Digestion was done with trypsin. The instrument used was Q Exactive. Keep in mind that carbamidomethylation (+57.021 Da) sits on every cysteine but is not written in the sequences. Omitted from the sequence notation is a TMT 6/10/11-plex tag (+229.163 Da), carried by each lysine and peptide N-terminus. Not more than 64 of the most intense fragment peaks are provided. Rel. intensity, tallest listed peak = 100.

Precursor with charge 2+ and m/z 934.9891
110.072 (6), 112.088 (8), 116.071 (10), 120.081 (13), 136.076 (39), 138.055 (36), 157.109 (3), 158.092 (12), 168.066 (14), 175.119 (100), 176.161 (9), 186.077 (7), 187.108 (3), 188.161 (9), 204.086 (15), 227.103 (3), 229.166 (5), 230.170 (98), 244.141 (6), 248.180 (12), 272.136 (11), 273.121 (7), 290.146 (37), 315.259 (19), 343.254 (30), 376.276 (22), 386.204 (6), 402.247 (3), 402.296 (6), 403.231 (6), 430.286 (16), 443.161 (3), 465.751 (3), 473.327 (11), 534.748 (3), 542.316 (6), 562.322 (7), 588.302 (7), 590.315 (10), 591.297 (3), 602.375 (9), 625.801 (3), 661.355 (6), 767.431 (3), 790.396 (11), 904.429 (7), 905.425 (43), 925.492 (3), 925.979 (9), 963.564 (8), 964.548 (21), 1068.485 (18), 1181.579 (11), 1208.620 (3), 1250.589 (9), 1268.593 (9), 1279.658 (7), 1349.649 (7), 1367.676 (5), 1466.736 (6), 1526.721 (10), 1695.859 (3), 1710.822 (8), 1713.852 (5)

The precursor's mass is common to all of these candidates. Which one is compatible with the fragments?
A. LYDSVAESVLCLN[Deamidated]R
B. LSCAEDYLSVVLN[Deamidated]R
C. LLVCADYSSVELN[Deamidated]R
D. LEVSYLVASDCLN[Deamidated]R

The answer is LSCAEDYLSVVLN[Deamidated]R, option B. Per candidate, the matched b and y ions number 6 for A, 18 for B, 6 for C and 6 for D.

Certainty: 99%
Fragment ions:
y_1+: 175.119
tag ion: 230.170
b_6+: 905.425
Y immonium: 136.076
y_2+: 290.146
b_1+: 343.254
y_8+: 964.548
a_1+: 315.259
b_7+: 1068.485
b_2+: 430.286
y_1-NH3+: 158.092
b_5+: 790.396
y_2-H2O+: 272.136
b_8+: 1181.579
b_3+: 590.315
y_13+: 1526.721
b_9+: 1268.593
precursor-H2O++: 925.979
b_9-H2O+: 1250.589
R-NH3 immonium: 112.088
a_3+: 562.322
y_2-NH3+: 273.121
y_11+: 1279.658
b_10-H2O+: 1349.649
b_11+: 1466.736
b_4+: 661.355
y_3-NH3+: 386.204
y_3+: 403.231
a_2+: 402.296
b_10+: 1367.676
y_10+: 1208.620
y_1-H2O+: 157.109
int(SV): 187.108